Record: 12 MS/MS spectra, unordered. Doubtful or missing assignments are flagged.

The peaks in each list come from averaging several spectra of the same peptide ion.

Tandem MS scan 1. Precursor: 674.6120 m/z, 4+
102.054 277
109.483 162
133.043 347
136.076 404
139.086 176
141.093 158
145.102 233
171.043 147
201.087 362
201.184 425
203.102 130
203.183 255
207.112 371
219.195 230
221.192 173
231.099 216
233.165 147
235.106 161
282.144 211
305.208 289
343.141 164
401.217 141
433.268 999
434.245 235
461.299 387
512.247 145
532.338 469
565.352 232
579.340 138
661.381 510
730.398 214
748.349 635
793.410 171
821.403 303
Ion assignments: 748.349 is y7 | 433.268 is b1 +(+304.21)-Q | 532.338 is b2 +V | 661.381 is b3 +Q(+0.98) | 821.403 is b4 +C(+57.02) | 201.087 is y2-18 | 793.410 is a4 | 282.144 is int. PPS | 102.054 is imm. E | 133.043 is imm. C(cam) | 136.076 is imm. Y | 305.208 is intact tag
Candidate: (+304.21)-QVQ(+0.98)C(+57.02)ISFIAYK(+304.21)PPSFTEA (90%)
Matched intensity: 52% | Stretches of unproven order: I5-K11, P12-A18

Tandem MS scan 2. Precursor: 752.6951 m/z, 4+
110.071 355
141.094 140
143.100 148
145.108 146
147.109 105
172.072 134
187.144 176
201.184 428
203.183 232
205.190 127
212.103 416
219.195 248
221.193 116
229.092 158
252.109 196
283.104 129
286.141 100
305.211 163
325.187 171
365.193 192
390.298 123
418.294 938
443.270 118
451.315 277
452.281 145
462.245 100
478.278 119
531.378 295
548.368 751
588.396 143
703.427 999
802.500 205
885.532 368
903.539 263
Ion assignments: 451.315 is y1 +K(+304.21) | 548.368 is y2 +P | 418.294 is b1 +(+304.21)-L | 531.378 is b2 +L | 588.396 is b3 +G | 703.427 is b4 +D | 802.500 is b5 +V | 903.539 is b6 +T | 885.532 is b6-18 | 390.298 is a1 | 172.072 is int. NG | 212.103 is int. PN | 229.092 is int. NGG | 252.109 is int. HN | 286.141 is int. LGD | 325.187 is int. PNI | 365.193 is int. NIH | 462.245 is int. PNIH | 478.278 is int. IHNL | 110.071 is imm. H | 305.211 is intact tag
Candidate: (+304.21)-LLGDVTIANGGVMPNIHNLLLPK(+304.21) (90%)
Matched intensity: 74% | Stretches of unproven order: I7-L21

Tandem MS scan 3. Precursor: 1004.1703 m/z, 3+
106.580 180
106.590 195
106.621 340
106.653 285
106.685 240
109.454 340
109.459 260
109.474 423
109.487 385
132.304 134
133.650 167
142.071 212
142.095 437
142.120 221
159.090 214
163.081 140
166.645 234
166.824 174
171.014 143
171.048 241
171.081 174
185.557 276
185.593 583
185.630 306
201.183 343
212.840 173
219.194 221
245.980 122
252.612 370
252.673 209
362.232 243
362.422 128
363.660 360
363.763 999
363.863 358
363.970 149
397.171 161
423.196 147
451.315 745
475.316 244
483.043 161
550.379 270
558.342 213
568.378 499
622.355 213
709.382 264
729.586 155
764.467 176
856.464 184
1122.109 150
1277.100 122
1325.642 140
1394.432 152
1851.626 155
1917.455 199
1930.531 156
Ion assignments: 451.315 is y1 +K(+304.21) | 550.379 is y2 +V | 362.232 is b1 +(+304.21)-G | 475.316 is b2 +L | 622.355 is b3 +M(+15.99) | 709.382 is b4 +S | 159.090 is imm. W
Candidate: (+304.21)-GLM(+15.99)SFPLDGN(+0.98)NSTDFIEDWVK(+304.21) (45%); (+304.21)-GLM(+15.99)SFPLDGNN(+0.98)STDFIEDWVK(+304.21) (40%)
Same sequence; the site is what is uncertain.

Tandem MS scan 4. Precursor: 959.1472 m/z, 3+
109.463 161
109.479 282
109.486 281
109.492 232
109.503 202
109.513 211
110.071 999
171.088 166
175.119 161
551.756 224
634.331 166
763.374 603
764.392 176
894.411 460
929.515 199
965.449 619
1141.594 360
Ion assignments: 175.119 is y1 +R | 929.515 is y8 | 1141.594 is y10 +PD | 634.331 is b3 +(+304.21)-AQ(+0.98)E | 763.374 is b4 +E | 894.411 is b5 +M | 965.449 is b6 +A | 551.756 is b7^2 +H | 110.071 is imm. H
Candidate: (+304.21)-AQ(+0.98)EEMAHLLYGADPDVVQPMTVR (90%)
Matched intensity: 69% | Source protein: GDSL esterase/lipase ESM1 (ESM1, Q9LJG3) | Position in protein: 332-354 | Stretches of unproven order: A1-E3, L8-D13, P14-D15, V16-V22

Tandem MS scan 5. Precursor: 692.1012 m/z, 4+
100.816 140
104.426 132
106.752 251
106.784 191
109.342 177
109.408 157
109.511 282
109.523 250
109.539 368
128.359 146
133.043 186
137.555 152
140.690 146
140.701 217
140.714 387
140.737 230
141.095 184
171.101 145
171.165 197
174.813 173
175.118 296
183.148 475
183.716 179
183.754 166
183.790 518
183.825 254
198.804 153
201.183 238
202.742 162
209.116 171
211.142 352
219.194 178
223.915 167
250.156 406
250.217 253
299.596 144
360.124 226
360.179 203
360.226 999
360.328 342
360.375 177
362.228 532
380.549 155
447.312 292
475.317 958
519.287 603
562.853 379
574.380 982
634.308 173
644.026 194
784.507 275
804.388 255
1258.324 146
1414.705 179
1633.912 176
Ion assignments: 175.118 is y1 +R | 519.287 is y5 | 634.308 is y6 +D | 804.388 is y8 +GL | 362.228 is b1 +(+304.21)-G | 475.317 is b2 +L | 574.380 is b3 +V | 784.507 is b5 +PL | 447.312 is a2 | 133.043 is imm. C(cam)
Candidate: (+304.21)-GLVPLVGSNNESW(+15.99)C(+57.02)QGLDGLSSR (90%)
Matched intensity: 29% | Source protein: Fructose-bisphosphate aldolase 2, chloroplastic (FBA2, Q944G9) | Position in protein: 150-172 | Stretches of unproven order: P4-L5, V6-Q15, G16-L17, G19-S22

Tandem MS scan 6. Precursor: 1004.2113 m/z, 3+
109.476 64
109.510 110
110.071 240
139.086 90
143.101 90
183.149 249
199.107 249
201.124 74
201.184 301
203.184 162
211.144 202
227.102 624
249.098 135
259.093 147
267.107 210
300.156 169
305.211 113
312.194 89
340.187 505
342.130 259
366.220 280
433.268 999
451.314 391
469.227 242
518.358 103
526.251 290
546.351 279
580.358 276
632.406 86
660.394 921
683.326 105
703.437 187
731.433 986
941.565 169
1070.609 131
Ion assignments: 451.314 is y1 +K(+304.21) | 580.358 is y2 +E | 433.268 is b1 +(+304.21)-Q | 546.351 is b2 +L | 660.394 is b3 +N | 731.433 is b4 +A | 941.565 is b6 +PL | 1070.609 is b7 +E | 518.358 is a2 | 632.406 is a3 | 703.437 is a4 | 183.149 is int. PL-28 | 199.107 is int. PE-28 | 211.144 is int. PL | 227.102 is int. PE | 249.098 is int. EH-18 | 259.093 is int. EE | 267.107 is int. EH | 300.156 is int. IAD | 340.187 is int. PLE | 342.130 is int. DPE | 469.227 is int. PLEE | 526.251 is int. PEIAD | 683.326 is int. PLEEVD | 110.071 is imm. H | 305.211 is intact tag
Candidate: (+304.21)-QLNAPLEEVDPEIADIIEHEK(+304.21) (90%)
Matched intensity: 87% | Source protein: Serine hydroxymethyltransferase 1, mitochondrial (SHM1, Q9SZJ5) | Position in protein: 50-70 | Stretches of unproven order: P5-L6, E8-H19

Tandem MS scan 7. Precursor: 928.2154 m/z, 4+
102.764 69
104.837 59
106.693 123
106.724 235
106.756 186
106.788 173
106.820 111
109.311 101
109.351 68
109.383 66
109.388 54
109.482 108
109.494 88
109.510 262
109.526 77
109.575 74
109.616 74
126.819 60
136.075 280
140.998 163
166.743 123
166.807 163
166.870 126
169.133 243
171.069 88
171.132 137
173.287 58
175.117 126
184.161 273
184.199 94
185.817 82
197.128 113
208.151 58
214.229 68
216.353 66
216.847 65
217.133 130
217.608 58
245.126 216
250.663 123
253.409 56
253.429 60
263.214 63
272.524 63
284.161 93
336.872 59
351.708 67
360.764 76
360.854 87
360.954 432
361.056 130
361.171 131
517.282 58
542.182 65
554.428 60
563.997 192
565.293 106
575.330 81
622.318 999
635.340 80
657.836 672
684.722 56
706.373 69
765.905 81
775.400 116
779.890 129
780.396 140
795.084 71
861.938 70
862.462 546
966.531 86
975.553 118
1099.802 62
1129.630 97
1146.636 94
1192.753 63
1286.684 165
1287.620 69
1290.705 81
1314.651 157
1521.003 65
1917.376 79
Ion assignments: 175.117 is y1 +R | 361.171 is y3 +GE | 575.330 is y5 +TI | 862.462 is y8 +SSL | 975.553 is y9 +I | 1290.705 is y12 +SNN | 966.531 is b6 | 1129.630 is b7 +Y | 565.293 is b7^2 | 622.318 is b8^2 +N | 1314.651 is b9 +A | 657.836 is b9^2 | 706.373 is b10^2 +P | 779.890 is b11^2 +F | 1286.684 is a9 | 284.161 is int. PVS | 136.075 is imm. Y | 780.396 is b11^2 M+1
Candidate: (+304.21)-YRPSSAYNAPFYTTN(+0.98)GGAPVSNNISSLTIGER (90%)
Matched intensity: 37% | Source protein: Catalase-3 (CAT3, Q42547) | Position in protein: 6-37 | Stretches of unproven order: Y1-A6, Y12-V20, S21-N23, S25-L27, T28-I29, G30-E31

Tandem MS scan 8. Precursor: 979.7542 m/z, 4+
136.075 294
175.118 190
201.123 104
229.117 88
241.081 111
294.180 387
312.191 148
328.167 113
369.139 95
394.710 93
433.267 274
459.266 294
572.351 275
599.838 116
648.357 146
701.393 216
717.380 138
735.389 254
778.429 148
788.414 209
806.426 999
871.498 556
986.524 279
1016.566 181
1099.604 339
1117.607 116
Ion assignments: 175.118 is y1 +R | 459.266 is y4 +GQV | 572.351 is y5 +I | 701.393 is y6 +E | 871.498 is y8 +GL | 986.524 is y9 +D | 1099.604 is y10 +L | 717.380 is y13^2 +NGY | 433.267 is b1 +(+304.21)-Q | 648.357 is b3 +SQ | 735.389 is b4 +S | 806.426 is b5 +A | 1016.566 is b7 +PL | 1117.607 is b8 +T | 788.414 is b5-18 | 778.429 is a5 | 201.123 is int. TV | 229.117 is int. VE | 294.180 is int. PLT-18 | 312.191 is int. PLT | 136.075 is imm. Y
Candidate: (+304.21)-QSQSAPLTVEEQIMTIYTGTNGYLDGLEIGQVR (90%)
Matched intensity: 91% | Source protein: ATP synthase subunit alpha, chloroplastic (atpA, P56757) | Position in protein: 423-455 | Stretches of unproven order: S2-Q3, P6-L7, V9-T20, N21-Y23, G26-L27, G30-V32

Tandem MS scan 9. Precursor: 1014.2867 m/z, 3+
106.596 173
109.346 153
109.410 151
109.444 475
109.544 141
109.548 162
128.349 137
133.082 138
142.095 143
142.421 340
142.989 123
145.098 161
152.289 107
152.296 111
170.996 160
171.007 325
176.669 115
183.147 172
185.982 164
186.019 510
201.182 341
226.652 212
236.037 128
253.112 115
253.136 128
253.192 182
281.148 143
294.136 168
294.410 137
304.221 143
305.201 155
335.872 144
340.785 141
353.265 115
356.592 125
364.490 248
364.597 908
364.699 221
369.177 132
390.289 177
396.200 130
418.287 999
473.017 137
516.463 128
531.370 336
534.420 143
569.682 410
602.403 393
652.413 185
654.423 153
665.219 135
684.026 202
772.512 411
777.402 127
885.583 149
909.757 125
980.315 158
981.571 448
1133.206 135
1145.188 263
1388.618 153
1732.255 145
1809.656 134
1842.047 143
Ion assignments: 654.423 is y6 | 418.287 is b1 +(+304.21)-L | 531.370 is b2 +I | 602.403 is b3 +A | 772.512 is b5 +LG | 885.583 is b6 +L | 981.571 is y9-64 | 390.289 is a1 | 305.201 is intact tag
Candidate: (+304.21)-LIALGLPEK(+304.21)PLELPM(+15.99)FPLVLGR (90%)
Matched intensity: 23% | Source protein: Probable cinnamyl alcohol dehydrogenase 9 (CAD9, P42734) | Position in protein: 274-295 | Stretches of unproven order: L4-G5, P7-F16, P17-R22

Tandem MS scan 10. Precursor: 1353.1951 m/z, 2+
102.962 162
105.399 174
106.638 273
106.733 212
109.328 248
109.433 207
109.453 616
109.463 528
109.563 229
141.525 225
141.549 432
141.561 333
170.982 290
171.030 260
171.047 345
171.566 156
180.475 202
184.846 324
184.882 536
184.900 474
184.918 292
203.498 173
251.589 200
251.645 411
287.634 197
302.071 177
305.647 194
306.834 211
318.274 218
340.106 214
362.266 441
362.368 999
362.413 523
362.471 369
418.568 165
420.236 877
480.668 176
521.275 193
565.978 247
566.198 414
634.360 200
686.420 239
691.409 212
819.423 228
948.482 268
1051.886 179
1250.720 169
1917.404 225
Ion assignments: 686.420 is y6 | 420.236 is b1 +(+304.21)-D | 521.275 is b2 +T | 634.360 is b3 +L | 691.409 is b4 +G | 819.423 is b5 +Q | 948.482 is b6 +E
Candidate: (+304.21)-DTLGQEINVTC(+57.02)EVQQLLGNNR (90%)
Matched intensity: 15% | Source protein: ATP synthase subunit beta, chloroplastic (atpB, P19366) | Position in protein: 53-73 | Stretches of unproven order: I7-Q15, L16-R21

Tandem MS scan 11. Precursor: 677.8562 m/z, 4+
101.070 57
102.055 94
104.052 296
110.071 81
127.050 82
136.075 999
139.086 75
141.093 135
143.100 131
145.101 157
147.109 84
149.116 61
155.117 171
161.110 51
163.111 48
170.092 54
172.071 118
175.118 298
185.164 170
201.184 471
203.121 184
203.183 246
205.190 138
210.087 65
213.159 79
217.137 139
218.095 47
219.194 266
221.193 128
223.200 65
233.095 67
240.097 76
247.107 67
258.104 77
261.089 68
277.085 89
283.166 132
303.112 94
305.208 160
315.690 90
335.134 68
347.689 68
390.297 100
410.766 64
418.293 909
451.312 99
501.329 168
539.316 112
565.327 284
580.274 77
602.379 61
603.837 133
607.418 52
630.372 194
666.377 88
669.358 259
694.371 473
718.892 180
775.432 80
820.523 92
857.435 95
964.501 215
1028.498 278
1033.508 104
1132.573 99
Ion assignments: 175.118 is y1 +R | 607.418 is y2 +K(+304.21) | 820.523 is y4 +NV | 410.766 is y4^2 | 539.316 is y6^2 +QE | 603.837 is y7^2 +E | 669.358 is y8^2 +M | 718.892 is y9^2 +V | 775.432 is y10^2 +L | 418.293 is b1 +(+304.21)-L | 565.327 is b2 +M(+15.99) | 694.371 is b3 +E | 857.435 is b4 +Y | 1028.498 is b6 +GN | 501.329 is b2-64 | 630.372 is b3-64 | 964.501 is b6-64 | 390.297 is a1 | 666.377 is a3 | 172.071 is int. GN | 185.164 is int. LV-28 | 213.159 is int. LV | 233.095 is int. ME-28 | 240.097 is int. EQ-18 | 258.104 is int. EQ | 261.089 is int. ME | 277.085 is int. M(+15.99)E | 303.112 is int. GNM | 335.134 is int. YGN | 101.070 is imm. Q | 102.055 is imm. E | 104.052 is imm. M | 136.075 is imm. Y | 305.208 is intact tag
Candidate: (+304.21)-LM(+15.99)EYGNMLVMEQENVK(+304.21)R (99%)
Matched intensity: 64% | Source protein: Ribulose bisphosphate carboxylase/oxygenase activase, chloroplastic (RCA, P10896) | Position in protein: 393-409 | Stretches of unproven order: G5-N6, Q12-E13, N14-V15

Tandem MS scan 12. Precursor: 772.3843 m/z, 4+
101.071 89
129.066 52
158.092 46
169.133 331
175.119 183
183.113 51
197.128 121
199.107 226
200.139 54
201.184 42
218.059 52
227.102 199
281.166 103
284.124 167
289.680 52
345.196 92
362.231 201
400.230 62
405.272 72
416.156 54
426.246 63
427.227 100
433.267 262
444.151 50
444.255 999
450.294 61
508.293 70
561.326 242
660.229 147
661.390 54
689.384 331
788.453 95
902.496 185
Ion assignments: 175.119 is y1 +R | 444.255 is y4 +PTA | 362.231 is b1 +(+304.21)-G | 433.267 is b2 +A | 561.326 is b3 +Q | 689.384 is b4 +Q | 788.453 is b5 +V | 902.496 is b6 +N | 158.092 is y1-17 | 426.246 is y4-18 | 427.227 is y4-17 | 405.272 is a2 | 661.390 is a4 | 169.133 is int. PV-28 | 197.128 is int. PV | 199.107 is int. PT | 218.059 is int. GC(+57.02) | 227.102 is int. PE | 284.124 is int. PEG | 444.151 is int. PEGC(+57.02) | 660.229 is int. PEGC(+57.02)TD | 101.071 is imm. Q
Candidate: (+304.21)-GAQQVNLPVPEGC(+57.02)TDPVAENFDPTAR (90%)
Matched intensity: 86% | Source protein: Ribulose bisphosphate carboxylase/oxygenase activase, chloroplastic (RCA, P10896) | Position in protein: 439-464 | Stretches of unproven order: L7-D22, P23-A25

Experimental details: The biological source of the sample is Arabidopsis thaliana. Fragmented by HCD.